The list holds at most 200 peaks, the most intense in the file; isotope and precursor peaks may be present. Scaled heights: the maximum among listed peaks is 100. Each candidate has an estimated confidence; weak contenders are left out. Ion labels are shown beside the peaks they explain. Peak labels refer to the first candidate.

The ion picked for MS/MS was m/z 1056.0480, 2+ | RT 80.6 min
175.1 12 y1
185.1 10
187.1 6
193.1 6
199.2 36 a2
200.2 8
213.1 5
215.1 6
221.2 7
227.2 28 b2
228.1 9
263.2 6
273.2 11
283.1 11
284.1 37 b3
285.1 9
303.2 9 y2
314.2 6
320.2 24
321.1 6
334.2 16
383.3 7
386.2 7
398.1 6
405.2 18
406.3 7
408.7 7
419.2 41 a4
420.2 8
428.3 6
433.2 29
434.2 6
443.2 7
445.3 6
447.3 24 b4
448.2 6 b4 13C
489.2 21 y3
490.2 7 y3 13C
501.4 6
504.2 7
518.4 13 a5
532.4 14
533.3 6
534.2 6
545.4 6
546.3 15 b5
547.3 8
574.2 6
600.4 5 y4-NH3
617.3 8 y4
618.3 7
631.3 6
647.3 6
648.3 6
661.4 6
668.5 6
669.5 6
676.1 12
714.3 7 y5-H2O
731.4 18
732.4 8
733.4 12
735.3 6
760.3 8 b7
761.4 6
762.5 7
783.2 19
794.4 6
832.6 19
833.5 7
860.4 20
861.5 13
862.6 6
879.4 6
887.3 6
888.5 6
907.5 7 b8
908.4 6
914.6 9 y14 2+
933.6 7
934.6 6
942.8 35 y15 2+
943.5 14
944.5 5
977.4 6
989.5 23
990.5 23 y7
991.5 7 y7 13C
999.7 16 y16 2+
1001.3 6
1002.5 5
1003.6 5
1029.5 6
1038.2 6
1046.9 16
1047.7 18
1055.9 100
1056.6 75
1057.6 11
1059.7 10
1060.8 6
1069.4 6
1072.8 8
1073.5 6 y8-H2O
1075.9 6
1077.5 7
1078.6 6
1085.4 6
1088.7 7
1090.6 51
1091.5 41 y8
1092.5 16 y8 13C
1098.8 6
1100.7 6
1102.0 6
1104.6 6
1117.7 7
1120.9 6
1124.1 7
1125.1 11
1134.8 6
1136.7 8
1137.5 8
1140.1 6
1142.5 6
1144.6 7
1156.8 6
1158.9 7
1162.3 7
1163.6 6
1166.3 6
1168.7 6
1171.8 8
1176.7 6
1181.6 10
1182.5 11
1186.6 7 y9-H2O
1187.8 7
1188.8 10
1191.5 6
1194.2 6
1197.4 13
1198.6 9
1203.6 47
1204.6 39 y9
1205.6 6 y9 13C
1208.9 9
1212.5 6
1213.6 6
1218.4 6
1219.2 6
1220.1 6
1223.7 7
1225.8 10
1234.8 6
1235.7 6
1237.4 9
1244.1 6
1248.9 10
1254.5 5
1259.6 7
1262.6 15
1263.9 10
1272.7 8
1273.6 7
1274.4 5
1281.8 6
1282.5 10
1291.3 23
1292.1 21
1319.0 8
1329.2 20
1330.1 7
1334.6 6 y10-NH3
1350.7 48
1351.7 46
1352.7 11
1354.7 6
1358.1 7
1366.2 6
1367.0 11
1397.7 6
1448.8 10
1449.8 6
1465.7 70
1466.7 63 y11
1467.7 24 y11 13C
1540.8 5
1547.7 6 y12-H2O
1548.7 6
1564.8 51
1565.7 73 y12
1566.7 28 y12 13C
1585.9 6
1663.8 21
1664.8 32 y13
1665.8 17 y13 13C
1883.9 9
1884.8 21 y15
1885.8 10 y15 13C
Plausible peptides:
1) IIGYVVDFLTEEN(deam)KWQR [toss-up, 50%]
2) IIGYVVDFLTEENKWQR with an M+1 precursor [long shot, 30%]
3) anything else [long shot, 20%]
Either deamidation, or the instrument picked a heavier isotope.

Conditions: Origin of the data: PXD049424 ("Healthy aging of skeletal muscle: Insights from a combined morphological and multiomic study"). The sample analysed here came from Homo sapiens. Experimental condition: material: skeletal muscle biopsy; clinical group: healthy (no neuromuscular disorder); extract: whole tissue protein lysate, tryptic digest. Enzyme: trypsin. The measurements used Orbitrap Fusion Lumos as the mass spectrometer and HCD for fragmentation. Fragment m/z values are accurate only to about 0.5.